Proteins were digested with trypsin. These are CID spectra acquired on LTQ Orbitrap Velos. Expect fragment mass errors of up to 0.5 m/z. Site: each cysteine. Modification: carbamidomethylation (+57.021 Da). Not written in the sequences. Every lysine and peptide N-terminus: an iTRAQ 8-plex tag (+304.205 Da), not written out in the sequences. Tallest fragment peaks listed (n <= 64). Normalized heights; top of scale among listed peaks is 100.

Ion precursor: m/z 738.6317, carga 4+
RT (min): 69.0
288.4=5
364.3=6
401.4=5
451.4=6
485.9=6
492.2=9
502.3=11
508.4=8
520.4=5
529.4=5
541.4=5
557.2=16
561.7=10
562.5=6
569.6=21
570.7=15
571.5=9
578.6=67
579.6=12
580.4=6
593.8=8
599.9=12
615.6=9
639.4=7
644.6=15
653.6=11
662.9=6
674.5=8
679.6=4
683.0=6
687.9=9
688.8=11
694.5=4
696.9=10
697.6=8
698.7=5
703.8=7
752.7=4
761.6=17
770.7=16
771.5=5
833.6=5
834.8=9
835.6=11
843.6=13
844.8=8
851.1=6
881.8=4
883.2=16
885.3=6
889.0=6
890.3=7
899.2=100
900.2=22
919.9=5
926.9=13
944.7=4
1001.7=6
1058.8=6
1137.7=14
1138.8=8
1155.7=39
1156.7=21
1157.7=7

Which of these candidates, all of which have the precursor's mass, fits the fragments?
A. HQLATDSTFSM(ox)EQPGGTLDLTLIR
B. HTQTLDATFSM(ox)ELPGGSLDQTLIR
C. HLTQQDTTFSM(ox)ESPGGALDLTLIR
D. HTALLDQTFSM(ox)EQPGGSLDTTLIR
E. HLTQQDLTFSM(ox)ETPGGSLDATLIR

A. In terms of matched b and y ions, the counts are 20 for A, 8 for B, 7 for C, 4 for D and 7 for E.

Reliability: 99%
What each peak is: 288.4 (y2) | 401.4 (y3) | 485.9 (b6^2+) | 502.3 (y4) | 529.4 (b7^2+) | 578.6 (y11^2+) | 615.6 (y5) | 653.6 (b9^2+) | 696.9 (b10^2+) | 770.7 (b11^2+) | 834.8 (b12^2+) | 843.6 (y7) | 844.8 (y7 isotope) | 899.2 (b13^2+) | 944.7 (y8) | 1001.7 (y9) | 1058.8 (y10) | 1137.7 (y11-H2O) | 1138.8 (y11-H2O isotope) | 1155.7 (y11) | 1156.7 (y11 isotope)